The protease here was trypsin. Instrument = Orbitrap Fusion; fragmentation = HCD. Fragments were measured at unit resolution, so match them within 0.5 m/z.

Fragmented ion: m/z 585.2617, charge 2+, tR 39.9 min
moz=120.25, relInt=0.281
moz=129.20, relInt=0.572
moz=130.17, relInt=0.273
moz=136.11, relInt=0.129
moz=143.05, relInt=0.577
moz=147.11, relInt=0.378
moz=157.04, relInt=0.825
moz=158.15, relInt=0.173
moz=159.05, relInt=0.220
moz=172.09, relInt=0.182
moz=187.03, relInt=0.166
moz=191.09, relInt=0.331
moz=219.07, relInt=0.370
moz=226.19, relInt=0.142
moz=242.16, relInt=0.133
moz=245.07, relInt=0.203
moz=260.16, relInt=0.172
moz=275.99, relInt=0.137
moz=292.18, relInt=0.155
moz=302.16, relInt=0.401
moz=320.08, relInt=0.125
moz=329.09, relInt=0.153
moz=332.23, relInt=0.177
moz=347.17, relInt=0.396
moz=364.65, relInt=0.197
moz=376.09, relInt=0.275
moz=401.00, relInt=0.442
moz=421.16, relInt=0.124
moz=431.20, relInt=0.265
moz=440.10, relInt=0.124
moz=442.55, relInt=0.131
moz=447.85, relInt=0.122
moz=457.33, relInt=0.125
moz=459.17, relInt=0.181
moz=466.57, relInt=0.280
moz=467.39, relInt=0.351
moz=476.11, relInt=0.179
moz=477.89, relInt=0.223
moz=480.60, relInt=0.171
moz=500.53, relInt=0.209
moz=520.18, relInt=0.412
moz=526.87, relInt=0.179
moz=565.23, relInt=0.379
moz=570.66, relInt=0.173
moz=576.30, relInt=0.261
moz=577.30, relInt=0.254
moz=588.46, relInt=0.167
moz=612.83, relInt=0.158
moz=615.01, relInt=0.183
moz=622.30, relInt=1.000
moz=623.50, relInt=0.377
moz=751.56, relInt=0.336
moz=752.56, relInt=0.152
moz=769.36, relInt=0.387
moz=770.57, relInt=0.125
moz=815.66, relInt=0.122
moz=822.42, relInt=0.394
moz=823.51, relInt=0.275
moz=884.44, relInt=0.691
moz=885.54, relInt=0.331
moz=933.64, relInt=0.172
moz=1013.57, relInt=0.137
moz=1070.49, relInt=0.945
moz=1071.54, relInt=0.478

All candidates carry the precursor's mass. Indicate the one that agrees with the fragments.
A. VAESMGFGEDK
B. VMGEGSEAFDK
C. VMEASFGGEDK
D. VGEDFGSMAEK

The answer is VGEDFGSMAEK, option D.

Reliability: 0.99
Interpreted peaks:
* 147.11 = y(1)
* 347.17 = y(3)
* 565.23 = y(5)
* 622.30 = y(6)
* 769.36 = y(7)
* 884.44 = y(8)
* 1013.57 = y(9)
* 1070.49 = y(10)
* 157.04 = b(2)
* 129.20 = a(2) or y(1)-H2O
* 576.30 = precursor-H2O 2+
* 885.54 = y(8) iso1
* 1071.54 = y(10) iso1